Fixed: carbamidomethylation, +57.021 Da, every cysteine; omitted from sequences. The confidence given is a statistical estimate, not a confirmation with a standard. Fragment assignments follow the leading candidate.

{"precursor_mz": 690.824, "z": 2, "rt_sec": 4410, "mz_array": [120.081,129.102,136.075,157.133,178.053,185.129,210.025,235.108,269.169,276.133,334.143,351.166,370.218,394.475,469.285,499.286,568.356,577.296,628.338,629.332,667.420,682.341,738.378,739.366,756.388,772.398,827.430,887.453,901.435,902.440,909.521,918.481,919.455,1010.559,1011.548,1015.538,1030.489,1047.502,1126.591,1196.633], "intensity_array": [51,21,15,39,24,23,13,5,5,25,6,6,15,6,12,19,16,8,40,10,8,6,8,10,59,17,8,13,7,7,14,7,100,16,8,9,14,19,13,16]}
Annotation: 185.129 (y1 +R[+10.0083]); 499.286 (y4 +SNL); 628.338 (y5 +E); 756.388 (y6 +Q); 919.455 (y7 +Y); 1047.502 (y8 +Q); 334.143 (b3 +ADF); 738.378 (y6-H2O); 739.366 (y6-NH3); 901.435 (y7-H2O); 902.440 (y7-NH3); 1030.489 (y8-NH3); 276.133 (internal FQ); 120.081 (immonium F); 136.075 (immonium Y)
First choice: ADFQYQESNLR[+10.0083] (firm, 99%)
Modifications: a heavy SILAC label on R11; Molecular formula: C53[13C]6H87N13[15N]4O21; Theoretical neutral mass: 1379.6345 Da; Backbone bonds with an ion: 6 of 10; Protein: Protein FAM76B (FAM76B, Q5HYJ3); Protein's organism: Homo sapiens; Residues whose order the peaks leave open: A1-F3, S8-L10

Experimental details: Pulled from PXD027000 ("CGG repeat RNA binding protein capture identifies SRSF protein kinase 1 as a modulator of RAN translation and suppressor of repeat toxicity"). Sample organism: Homo sapiens. Triplex SILAC HEK293T, PP7-tagged RNA baits captured with PCP-3xFLAG on M2 FLAG beads; on-bead DTT reduction and trypsin digestion; 50 cm PepMap C18 nano-LC, 180 min gradient; Orbitrap Fusion. The sample: strain: HEK293T; material: cells; extract: FLAG pull-down of PP7-tagged RNA. The protease used was trypsin. Fragment spectra were generated by HCD and measured on Orbitrap Fusion.